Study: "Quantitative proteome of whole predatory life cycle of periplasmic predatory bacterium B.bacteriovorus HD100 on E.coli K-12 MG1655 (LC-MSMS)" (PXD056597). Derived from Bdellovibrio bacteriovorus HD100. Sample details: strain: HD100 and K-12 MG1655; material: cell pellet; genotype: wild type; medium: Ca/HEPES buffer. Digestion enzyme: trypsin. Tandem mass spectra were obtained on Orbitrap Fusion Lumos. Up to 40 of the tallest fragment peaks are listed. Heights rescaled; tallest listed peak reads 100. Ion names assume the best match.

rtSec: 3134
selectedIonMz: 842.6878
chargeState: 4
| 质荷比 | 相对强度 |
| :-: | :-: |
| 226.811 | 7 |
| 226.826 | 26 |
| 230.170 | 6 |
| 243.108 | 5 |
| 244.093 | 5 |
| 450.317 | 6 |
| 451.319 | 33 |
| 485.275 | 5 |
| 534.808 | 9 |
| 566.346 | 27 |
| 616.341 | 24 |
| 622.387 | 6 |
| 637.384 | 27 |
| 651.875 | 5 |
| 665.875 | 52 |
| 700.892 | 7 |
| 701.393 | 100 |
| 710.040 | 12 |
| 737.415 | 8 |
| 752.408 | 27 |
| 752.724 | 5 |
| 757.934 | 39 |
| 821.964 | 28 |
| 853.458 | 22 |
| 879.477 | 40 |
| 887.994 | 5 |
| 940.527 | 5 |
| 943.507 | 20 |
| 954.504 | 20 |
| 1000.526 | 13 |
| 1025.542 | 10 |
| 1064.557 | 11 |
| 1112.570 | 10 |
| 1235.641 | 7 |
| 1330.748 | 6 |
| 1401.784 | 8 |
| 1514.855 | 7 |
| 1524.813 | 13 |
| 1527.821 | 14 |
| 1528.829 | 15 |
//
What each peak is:
* 451.32 = y(1)
* 566.35 = y(2)
* 637.38 = y(3)
* 752.41 = y(4)
* 853.46 = y(5)
* 954.50 = y(6)
* 1025.54 = y(7)
* 1112.57 = y(8)
* 485.28 = b(5)^2+
* 534.81 = b(6)^2+
* 616.34 = b(7)^2+
* 1330.75 = b(8)
* 665.88 = b(8)^2+
* 1401.78 = b(9)
* 701.39 = b(9)^2+
* 1514.86 = b(10)
* 757.93 = b(10)^2+
* 821.96 = b(11)^2+
* 879.48 = b(12)^2+
* 943.51 = b(13)^2+
* 1000.53 = b(14)^2+
* 1064.56 = b(15)^2+
* 710.04 = b(15)^3+
* 752.72 = b(16)^3+
* 243.11 = QN internal
* 244.09 = QD internal
Rank 1: [TMTpro]-IHREEVYVAIQDQNQQSATTDADK[TMTpro]
Posterior probability: 99%
Competing matches: none in contention
Modified residues: a TMTpro tag on the N-terminus and a TMTpro tag on K24; Molecular formula: C131[13C]14H233N37[15N]4O50; Calculated mass: 3366.7301 Da; Bonds covered: 19 of 23; Species: Bdellovibrio bacteriovorus; Stretches of unproven order: I1-E5